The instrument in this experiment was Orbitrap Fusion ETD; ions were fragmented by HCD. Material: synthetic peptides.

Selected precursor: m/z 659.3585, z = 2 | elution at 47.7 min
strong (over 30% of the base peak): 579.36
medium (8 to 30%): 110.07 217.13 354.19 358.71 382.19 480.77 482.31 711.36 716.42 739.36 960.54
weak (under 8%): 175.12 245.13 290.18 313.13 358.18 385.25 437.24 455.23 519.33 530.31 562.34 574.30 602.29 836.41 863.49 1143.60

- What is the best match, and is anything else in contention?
  (pyro)-QFVPFHPPPLR (confidence 99%)

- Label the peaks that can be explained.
  110.07 imm H | 175.12 y1 | 217.13 internal PF-28 | 245.13 internal PF | 290.18 y5(2+) | 358.18 b3 | 358.71 y6(2+) | 382.19 internal PFH | 385.25 y3 | 455.23 b4 | 480.77 y8(2+) | 482.31 y4 | 530.31 y9(2+) | 562.34 y5-17 | 574.30 a5 | 579.36 y5 | 602.29 b5 | 711.36 a6 | 716.42 y6 | 739.36 b6 | 836.41 b7 | 863.49 y7 | 960.54 y8 | 1143.60 b10

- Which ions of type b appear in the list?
  b3, b4, b5, b6, b7 and b10.

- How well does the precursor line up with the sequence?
  m/z (calc) = 659.3588; error = -0.4 ppm.

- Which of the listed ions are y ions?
  y1, y3, y4, y5, y6, y7, y8 and y9.